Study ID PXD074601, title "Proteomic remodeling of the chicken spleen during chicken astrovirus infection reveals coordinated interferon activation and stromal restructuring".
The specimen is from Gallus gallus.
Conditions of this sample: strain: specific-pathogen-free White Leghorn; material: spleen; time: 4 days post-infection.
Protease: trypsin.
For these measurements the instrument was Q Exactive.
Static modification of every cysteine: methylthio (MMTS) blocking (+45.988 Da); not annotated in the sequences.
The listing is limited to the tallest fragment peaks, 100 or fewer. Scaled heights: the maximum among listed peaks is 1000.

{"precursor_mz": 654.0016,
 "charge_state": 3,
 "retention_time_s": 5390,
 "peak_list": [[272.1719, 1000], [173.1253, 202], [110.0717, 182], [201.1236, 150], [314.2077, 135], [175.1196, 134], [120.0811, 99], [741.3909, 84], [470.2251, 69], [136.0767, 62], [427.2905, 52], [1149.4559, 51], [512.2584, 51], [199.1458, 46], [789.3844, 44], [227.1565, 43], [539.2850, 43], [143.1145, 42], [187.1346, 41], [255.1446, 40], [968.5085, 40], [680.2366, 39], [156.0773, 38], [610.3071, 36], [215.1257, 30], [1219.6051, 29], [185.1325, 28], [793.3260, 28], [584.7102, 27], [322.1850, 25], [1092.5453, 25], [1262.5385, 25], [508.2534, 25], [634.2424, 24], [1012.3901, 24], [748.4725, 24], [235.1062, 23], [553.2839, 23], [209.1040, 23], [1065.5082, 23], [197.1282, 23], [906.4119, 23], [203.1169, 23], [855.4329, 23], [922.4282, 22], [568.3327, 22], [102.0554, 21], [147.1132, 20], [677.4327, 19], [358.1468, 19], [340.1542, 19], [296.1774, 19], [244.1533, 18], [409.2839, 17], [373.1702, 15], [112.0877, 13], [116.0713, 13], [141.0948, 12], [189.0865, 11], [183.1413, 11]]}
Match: SIILLHACAHNPTGVDPR [very high, 99%]
Molecular formula: C84H138N26O24S2
Error: +0.6 ppm
Matched intensity: 61%
Cleavages seen: 10 of 17
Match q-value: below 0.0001
Source protein: Aspartate aminotransferase, mitochondrial (GOT2, P00508)
Location: 198-215
Protein's organism: Gallus gallus
Peaks accounted for:
175.12: y1
272.17: y2
741.39: y7
855.43: y8
201.12: b2
314.21: b3
427.29: b4
677.43: b6
748.47: b7
968.51: b9
553.28: b10++
1219.61: b11
610.31: b11++
255.14: y2-NH3
409.28: b4-H2O
209.10: int(HA)
322.19: int(LHA)
373.17: int(TGVD)
470.23: int(PTGVD)
110.07: H immonium
112.09: R-NH3 immonium